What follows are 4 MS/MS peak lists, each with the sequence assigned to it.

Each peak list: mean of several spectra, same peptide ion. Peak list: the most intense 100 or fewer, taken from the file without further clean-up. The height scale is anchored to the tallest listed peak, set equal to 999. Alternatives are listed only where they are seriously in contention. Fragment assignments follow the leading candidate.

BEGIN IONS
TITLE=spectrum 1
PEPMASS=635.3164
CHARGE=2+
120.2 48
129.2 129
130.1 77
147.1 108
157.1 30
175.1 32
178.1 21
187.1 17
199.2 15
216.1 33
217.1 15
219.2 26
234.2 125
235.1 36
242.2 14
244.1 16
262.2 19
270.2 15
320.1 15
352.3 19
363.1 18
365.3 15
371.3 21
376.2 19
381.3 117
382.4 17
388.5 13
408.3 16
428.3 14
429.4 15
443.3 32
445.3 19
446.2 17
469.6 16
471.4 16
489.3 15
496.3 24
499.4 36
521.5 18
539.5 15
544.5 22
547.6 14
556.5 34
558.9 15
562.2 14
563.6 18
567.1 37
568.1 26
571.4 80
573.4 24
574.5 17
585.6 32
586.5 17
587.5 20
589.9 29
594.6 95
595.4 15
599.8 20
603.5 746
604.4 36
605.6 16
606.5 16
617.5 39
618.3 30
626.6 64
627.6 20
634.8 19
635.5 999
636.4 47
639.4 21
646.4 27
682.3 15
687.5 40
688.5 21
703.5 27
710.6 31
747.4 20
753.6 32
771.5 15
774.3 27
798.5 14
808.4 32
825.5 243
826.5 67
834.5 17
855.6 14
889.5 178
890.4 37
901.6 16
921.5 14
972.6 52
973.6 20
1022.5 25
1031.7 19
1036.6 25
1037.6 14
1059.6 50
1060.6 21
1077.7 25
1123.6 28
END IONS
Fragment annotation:
- 147.1: y1 +K
- 234.2: y2 +S
- 381.3: y3 +F
- 496.3: y4 +D
- 771.5: y7 +GM(+15.99)A
- 270.2: b2 +RL
- 371.3: b3 +T
- 499.4: b4 +Q
- 556.5: b5 +G
- 703.5: b6 +M(+15.99)
- 774.3: b7 +A
- 889.5: b8 +D
- 1036.6: b9 +F
- 1123.6: b10 +S
- 216.1: y2-H2O
- 471.4: a4
- 129.2: a1 or y1-H2O
- 626.6: precursor-H2O²⁺
- 120.2: immonium F
- 382.4: y3 isotope
- 890.4: b8 isotope
- 1037.6: b9 isotope
Ranking: {"RLTQGM(+15.99)ADFSK": "near certain, 99%"}
Mods: oxidation on M6
Chemical formula: C53H88N16O18S
Cleavages seen: 9 of 10

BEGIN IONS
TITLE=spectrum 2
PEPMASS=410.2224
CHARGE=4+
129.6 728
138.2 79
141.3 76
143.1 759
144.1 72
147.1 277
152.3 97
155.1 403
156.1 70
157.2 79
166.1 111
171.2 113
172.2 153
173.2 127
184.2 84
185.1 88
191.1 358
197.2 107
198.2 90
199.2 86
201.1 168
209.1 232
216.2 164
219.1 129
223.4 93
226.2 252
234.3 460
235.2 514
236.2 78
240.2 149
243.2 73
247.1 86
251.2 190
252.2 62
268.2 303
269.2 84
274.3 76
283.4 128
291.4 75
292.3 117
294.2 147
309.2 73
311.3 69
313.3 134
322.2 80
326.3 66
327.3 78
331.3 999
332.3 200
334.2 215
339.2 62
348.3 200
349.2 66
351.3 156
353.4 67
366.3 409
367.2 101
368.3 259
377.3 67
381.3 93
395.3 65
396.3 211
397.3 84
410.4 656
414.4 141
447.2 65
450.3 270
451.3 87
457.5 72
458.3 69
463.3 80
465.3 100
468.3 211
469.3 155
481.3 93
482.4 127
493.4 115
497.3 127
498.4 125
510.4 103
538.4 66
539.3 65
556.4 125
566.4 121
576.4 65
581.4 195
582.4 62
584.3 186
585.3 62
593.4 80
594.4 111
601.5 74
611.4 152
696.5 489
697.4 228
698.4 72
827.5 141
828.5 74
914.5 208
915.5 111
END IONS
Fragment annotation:
- 147.1: y1 +K
- 234.3: y2 +S
- 331.3: y3 +P
- 468.3: y4 +H
- 581.4: y5 +I
- 291.4: y5²⁺
- 696.5: y6 +D
- 827.5: y7 +M
- 414.4: y7²⁺
- 914.5: y8 +S
- 216.2: b2 +TN
- 611.4: b6
- 313.3: y3-H2O
- 450.3: y4-H2O
- 326.3: b3-H2O
- 327.3: b3-NH3
- 481.3: b5-NH3
- 593.4: b6-H2O
- 594.4: b6-NH3
- 582.4: y5 isotope
- 697.4: y6 isotope
- 828.5: y7 isotope
- 915.5: y8 isotope
Ranking: {"TNKPGILSMDIHPSK": "near certain, 99%"}
Mods: none
Chemical formula: C71H120N20O22S
Cleavages seen: 10 of 14

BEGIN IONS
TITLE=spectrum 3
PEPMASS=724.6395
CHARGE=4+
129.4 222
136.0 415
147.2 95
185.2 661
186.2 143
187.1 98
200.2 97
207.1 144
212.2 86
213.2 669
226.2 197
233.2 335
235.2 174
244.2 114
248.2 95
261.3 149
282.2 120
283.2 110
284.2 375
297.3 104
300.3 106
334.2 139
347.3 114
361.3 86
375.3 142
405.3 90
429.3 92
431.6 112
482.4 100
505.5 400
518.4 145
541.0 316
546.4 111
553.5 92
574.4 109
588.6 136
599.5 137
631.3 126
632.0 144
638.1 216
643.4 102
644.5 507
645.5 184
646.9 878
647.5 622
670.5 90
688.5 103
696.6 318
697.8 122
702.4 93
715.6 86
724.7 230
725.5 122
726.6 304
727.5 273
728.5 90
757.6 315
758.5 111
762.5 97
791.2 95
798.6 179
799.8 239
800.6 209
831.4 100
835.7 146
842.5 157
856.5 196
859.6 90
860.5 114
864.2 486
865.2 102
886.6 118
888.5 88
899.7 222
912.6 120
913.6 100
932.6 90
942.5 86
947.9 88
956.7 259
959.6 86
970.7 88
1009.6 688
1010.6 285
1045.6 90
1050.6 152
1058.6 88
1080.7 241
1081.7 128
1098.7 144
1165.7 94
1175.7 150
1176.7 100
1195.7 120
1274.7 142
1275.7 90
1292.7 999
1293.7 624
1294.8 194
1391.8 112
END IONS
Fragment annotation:
- 147.2: y1 +K
- 248.2: y2 +T
- 361.3: y3 +L
- 599.5: y5 +HT
- 670.5: y6 +A
- 798.6: y8 +AG
- 912.6: y9 +N
- 1009.6: y10 +P
- 505.5: y10²⁺
- 1080.7: y11 +A
- 541.0: y11²⁺
- 1195.7: y12 +D
- 1292.7: y13 +P
- 646.9: y13²⁺
- 1391.8: y14 +V
- 696.6: y14²⁺
- 1175.7: y25²⁺
- 213.2: b2 +VL
- 300.3: b3 +S
- 546.4: b5 +FV
- 970.7: b10
- 1098.7: b12 +AG
- 1274.7: y13-H2O
- 282.2: b3-H2O
- 185.2: a2
- 518.4: a5
- 899.7: y18²⁺ or b19-H2O²⁺
- 136.0: immonium Y
- 1010.6: y10 isotope
- 1293.7: y13 isotope
Ranking: {"VLSFVAKPAGAGYGSVVPDAPNAGAHTLTK": "near certain, 99%"}
Mods: none
Chemical formula: C131H207N35O39
Cleavages seen: 17 of 29

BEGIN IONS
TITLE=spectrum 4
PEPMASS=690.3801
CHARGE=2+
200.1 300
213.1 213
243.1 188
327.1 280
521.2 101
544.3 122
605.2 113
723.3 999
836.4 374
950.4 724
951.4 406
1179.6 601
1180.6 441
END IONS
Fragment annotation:
- 723.3: y7
- 836.4: y8 +I
- 950.4: y9 +N
- 1179.6: y11 +TQ
- 544.3: b5
- 951.4: y9 isotope
- 1180.6: y11 isotope
Ranking: {"TVTQNIVLSGYGK": "very likely, 90%"}
Mods: none
Chemical formula: C61H102N16O20
Cleavages seen: 4 of 12

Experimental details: This one is from Zea mays. Spectra were acquired by HCD fragmentation. Expect fragment mass errors of up to 0.5 m/z.